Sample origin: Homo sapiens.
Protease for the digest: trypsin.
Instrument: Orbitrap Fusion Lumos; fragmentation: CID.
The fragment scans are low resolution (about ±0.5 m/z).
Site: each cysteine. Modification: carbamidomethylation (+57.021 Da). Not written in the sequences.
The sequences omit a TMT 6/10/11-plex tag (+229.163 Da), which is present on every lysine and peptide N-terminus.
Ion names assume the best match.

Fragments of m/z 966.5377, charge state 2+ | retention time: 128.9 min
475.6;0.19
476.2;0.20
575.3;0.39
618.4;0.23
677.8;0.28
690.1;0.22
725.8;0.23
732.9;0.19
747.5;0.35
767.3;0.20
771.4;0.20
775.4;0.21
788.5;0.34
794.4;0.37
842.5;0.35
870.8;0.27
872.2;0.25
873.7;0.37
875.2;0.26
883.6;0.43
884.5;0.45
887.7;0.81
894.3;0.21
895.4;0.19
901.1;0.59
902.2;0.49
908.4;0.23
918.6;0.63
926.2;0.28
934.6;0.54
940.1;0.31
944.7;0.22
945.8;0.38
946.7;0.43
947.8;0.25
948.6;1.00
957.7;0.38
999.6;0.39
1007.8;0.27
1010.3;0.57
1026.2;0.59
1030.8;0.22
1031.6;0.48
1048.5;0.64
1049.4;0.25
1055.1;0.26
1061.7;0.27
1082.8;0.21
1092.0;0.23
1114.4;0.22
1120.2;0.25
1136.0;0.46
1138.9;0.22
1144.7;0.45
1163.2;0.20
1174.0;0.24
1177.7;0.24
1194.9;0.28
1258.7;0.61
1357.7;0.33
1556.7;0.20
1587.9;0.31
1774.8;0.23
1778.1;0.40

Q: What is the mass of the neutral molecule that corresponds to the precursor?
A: The expression (m/z − 1.00728) × 2 evaluates to 1931.061 Da.

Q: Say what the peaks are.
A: 1048.5 -> b7 | 1258.7 -> y8 | 1031.6 -> y6 | 1144.7 -> y7 | 884.5 -> y5 | 575.3 -> b3 | 957.7 -> parent-H2O 2+ | 794.4 -> y11 2+ | 747.5 -> y4 | 788.5 -> b5 | 1357.7 -> y9 | 1587.9 -> y11 | 1049.4 -> b7 13C | 618.4 -> y3 | 1556.7 -> b11 | 476.2 -> b2 | 771.4 -> b5-NH3

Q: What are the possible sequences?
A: {"DMVVNLFHELEK": "very strong, 99%"}

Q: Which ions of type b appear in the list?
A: b2, b3, b5, b7 and b11.

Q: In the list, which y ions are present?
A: y3, y4, y5, y6, y7, y8, y9 and y11.